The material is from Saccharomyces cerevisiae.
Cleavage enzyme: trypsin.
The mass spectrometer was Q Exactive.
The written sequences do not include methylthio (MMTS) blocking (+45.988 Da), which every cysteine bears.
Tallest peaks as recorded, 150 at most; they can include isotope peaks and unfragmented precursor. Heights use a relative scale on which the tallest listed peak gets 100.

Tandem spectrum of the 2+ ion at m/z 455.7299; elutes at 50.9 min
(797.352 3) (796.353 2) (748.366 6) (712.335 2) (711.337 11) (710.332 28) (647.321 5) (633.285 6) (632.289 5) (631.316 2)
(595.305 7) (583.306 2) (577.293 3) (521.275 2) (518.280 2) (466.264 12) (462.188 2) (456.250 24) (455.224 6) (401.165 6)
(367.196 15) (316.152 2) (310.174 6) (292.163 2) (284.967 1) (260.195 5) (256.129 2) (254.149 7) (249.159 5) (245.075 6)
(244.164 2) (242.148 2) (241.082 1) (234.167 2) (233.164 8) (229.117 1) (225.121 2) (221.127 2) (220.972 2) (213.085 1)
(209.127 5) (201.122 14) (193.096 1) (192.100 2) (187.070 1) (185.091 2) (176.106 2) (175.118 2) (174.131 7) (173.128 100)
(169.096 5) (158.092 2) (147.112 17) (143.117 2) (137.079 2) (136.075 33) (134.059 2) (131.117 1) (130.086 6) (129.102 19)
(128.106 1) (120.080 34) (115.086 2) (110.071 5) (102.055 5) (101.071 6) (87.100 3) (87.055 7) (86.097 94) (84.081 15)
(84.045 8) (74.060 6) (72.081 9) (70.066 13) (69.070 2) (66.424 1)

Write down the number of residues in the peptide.
Its length is 8 residues.

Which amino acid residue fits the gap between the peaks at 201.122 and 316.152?
It works out to 115.030, which fits aspartate (D) (residue mass 115.027).

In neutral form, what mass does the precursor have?
With 1.00728 as the proton mass, (m/z − 1.00728) × 2 = 909.445 Da.

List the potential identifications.
SLDEVGYK
Posterior probability: 0.99

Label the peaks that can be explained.
  72.081 imm V
  84.045 imm E-H2O
  84.081 imm K-NH3
  86.097 imm L/I
  87.100 imm L/I iso1
  102.055 imm E
  129.102 y1-H2O
  130.086 y1-NH3
  136.075 imm Y
  137.079 imm Y iso1
  147.112 y1
  173.128 a2
  174.131 a2 iso1
  201.122 b2
  225.121 y4-NH3++
  229.117 internal-LD
  245.075 internal-DE
  292.163 y2-H2O
  310.174 y2
  316.152 b3
  367.196 y3
  401.165 internal-DEVG
  466.264 y4
  577.293 y5-H2O
  595.305 y5
  710.332 y6
  711.337 y6 iso1
  712.335 y6 iso2

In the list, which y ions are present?
y1, y2, y3, y4, y5 and y6.

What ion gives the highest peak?
The ion observed at m/z 173.128 is a2. It represents the first 2 residues (SL), charge 1+, minus CO.

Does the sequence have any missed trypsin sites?
No missed cleavages.